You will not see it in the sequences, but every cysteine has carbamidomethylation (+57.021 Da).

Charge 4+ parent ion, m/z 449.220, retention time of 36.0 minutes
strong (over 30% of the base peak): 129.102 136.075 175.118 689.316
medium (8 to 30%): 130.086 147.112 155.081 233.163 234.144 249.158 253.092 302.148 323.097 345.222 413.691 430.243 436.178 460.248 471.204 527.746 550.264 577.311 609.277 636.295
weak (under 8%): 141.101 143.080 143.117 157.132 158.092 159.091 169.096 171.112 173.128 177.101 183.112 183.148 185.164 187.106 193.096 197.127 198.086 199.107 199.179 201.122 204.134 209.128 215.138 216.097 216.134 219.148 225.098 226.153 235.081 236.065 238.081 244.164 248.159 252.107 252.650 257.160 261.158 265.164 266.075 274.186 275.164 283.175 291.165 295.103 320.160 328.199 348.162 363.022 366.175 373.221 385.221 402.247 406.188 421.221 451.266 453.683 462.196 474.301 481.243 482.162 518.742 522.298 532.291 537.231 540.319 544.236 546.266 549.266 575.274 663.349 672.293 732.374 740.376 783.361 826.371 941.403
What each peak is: Imm-Y 136.075; y6 689.316; y1 175.118; y7++ 413.691; b4 430.243; y3 345.222; int(PGF) 302.148; b5 577.311; y8++ 471.204; int(DH) 253.092; y9++ 527.746; int(PG) 155.081; y4 460.248; y10++ 609.277; y5 575.274; y7 826.371; b2 226.153; y9-H2O++ 518.742; y2 274.186; int(AV-CO) 143.117; y8 941.403; y1-NH3 158.092; y8-H2O++ 462.196; int(DH-CO) 225.098; y6-NH3 672.293; y3-NH3 328.199; b6 740.376; int(HN) 252.107; int(LDH) 366.175; b2-NH3 209.128; y2-NH3 257.160; int(AV) 171.112; b3-H2O 265.164; b3 283.175; int(DHND) 482.162; a4 402.247
Suggested sequence: KPGFFYLDHNDDAVR (0.99)
Calculated mass: 1792.8533 Da; Matched intensity: 53%; Bond coverage: 13 of 14; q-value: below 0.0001; Precursor neutral mass: 1792.851 Da; Order not shown by the fragments: K1-P2

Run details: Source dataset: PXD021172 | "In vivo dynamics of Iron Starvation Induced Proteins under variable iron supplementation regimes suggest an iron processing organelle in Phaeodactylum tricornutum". The sample was sourced from Phaeodactylum tricornutum. Protein digestion was performed with trypsin. Acquisition was done on Q Exactive Plus.